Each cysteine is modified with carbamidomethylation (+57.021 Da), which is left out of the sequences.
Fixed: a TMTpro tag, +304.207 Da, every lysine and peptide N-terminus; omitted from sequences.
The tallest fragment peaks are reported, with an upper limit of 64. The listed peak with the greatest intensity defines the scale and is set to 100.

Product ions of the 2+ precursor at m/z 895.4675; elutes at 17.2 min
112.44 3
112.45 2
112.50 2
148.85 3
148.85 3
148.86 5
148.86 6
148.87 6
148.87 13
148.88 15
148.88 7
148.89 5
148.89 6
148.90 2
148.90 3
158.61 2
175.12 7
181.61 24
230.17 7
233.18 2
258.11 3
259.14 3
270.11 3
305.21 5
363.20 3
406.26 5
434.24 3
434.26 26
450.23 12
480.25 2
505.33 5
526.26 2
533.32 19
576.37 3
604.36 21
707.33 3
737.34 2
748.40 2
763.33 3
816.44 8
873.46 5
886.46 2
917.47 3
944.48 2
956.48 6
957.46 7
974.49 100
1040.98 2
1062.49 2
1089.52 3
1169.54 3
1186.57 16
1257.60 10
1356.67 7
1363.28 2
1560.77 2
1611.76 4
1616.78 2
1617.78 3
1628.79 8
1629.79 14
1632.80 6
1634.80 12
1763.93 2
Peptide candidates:
  EVAPDGPLQESSTR (99%)
Modifications: only the fixed ones
Monoisotopic mass: 1788.9178 Da
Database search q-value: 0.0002
Peak assignments: y1 +R 175.12, y3 +ST 363.20, y4 +S 450.23, y6 +QE 707.33, y8 +PL 917.47, y9 +G 974.49, y10 +D 1089.52, y11 +P 1186.57, y12 +A 1257.60, y13 +V 1356.67, b1 +E 434.26, b2 +V 533.32, b3 +A 604.36, b5 +PD 816.44, b6 +G 873.46, y2-NH3 259.14, y9-H2O 956.48, y9-NH3 957.46, y11-NH3 1169.54, a1 406.26, a2 505.33, a3 576.37, precursor-H2O^2 886.46, int QE 258.11, int PDG 270.11, int PDGPL 480.25, cleaved tag 305.21

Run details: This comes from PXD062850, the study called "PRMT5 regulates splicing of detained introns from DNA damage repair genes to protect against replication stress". Sampled organism(s): Homo sapiens. Recorded for this sample: material: Merkel cell carcinoma cells. Enzyme used for proteolysis: trypsin. The mass spectrometer used was Orbitrap Eclipse, with HCD as the fragmentation method.